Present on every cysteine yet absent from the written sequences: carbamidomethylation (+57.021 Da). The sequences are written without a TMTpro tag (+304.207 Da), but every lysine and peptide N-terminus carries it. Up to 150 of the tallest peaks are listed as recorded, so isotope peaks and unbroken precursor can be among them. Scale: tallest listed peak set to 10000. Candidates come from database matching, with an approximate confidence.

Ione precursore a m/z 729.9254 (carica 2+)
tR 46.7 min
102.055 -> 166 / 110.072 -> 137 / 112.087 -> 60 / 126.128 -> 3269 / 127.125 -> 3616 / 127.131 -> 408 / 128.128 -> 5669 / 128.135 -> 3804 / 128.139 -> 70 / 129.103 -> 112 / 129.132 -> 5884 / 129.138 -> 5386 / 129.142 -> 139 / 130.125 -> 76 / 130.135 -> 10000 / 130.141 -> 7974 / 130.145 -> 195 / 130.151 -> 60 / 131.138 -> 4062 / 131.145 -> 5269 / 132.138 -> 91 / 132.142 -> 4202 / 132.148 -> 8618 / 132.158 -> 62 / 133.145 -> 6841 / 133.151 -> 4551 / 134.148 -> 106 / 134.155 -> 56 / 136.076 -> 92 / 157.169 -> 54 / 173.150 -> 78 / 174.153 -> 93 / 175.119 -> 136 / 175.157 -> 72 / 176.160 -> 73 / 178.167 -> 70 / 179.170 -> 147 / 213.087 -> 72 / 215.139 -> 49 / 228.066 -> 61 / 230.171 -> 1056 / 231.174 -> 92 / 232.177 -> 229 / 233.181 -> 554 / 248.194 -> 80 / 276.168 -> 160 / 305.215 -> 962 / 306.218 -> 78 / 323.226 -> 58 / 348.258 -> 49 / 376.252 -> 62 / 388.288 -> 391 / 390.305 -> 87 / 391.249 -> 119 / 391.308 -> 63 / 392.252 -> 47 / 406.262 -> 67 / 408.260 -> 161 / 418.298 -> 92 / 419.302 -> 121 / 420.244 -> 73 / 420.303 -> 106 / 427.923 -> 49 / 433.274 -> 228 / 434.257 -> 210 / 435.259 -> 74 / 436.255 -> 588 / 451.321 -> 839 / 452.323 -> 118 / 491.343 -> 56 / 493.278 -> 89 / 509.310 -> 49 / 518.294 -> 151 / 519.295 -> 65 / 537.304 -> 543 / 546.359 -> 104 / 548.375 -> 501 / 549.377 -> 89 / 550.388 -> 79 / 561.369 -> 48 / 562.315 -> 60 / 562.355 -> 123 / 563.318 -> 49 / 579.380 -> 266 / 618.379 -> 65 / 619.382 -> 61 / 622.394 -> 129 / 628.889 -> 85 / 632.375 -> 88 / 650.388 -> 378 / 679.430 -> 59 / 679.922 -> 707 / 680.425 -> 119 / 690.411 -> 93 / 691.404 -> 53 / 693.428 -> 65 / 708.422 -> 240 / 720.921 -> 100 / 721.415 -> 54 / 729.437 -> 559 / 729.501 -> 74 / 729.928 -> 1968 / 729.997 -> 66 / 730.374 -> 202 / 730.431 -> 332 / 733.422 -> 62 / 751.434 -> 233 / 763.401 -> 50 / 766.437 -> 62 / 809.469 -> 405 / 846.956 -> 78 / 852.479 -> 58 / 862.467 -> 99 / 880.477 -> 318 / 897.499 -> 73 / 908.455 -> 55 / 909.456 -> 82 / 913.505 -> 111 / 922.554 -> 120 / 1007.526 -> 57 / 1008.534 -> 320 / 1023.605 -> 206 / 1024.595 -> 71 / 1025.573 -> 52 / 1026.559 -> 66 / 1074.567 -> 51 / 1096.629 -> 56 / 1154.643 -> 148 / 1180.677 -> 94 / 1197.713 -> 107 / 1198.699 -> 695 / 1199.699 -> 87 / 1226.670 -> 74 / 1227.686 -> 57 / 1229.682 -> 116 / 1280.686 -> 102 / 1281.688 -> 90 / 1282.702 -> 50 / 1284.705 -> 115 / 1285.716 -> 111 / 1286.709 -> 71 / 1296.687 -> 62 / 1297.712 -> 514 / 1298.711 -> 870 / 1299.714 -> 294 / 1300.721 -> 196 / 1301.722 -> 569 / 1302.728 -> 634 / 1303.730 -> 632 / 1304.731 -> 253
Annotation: 451.321 y1 +K, 579.380 y2 +Q, 708.422 y3 +E, 809.469 y4 +T, 922.554 y5 +I, 1023.605 y6 +T, 436.255 b1 +M, 537.304 b2 +T, 650.388 b3 +I, 751.434 b4 +T, 880.477 b5 +E, 1008.534 b6 +Q, 561.369 y2-18, 562.355 y2-17, 690.411 y3-18, 632.375 b3-18, 733.422 b4-18, 862.467 b5-18, 408.260 a1, 509.310 a2, 622.394 a3, 852.479 a5, 720.921 prec-18^2, 729.928 prec^2, 102.055 E immonium, 305.215 intact tag, 126.128 reporter, 127.125 reporter, 127.131 reporter, 128.128 reporter, 128.135 reporter, 128.139 reporter, 129.132 reporter, 129.138 reporter, 129.142 reporter, 130.135 reporter, 130.141 reporter, 130.145 reporter, 131.138 reporter, 131.145 reporter, 132.138 reporter, 132.142 reporter, 132.148 reporter, 133.145 reporter, 133.151 reporter, 134.148 reporter, 134.155 reporter, 306.218 intact tag isotope, 452.323 y1 isotope, 730.431 prec^2 isotope
Rank 1: MTITEQK
Est. probability: 99%
Modifications: only the fixed ones | Precursor mass error: -3.2 ppm | Intensity explained: 85% | Cleavages seen: 6 of 6 | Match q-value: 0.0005 | Protein match: ATP-binding cassette sub-family D member 3 (ABCD3, P28288) | Organism: Homo sapiens | Observed mass: 1457.836 Da

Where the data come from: Sample details: organism: Homo sapiens; influenza A virus; strain: A549; material: cells; fraction: F14. The peptides result from digestion with trypsin. Fragmentation mode: HCD.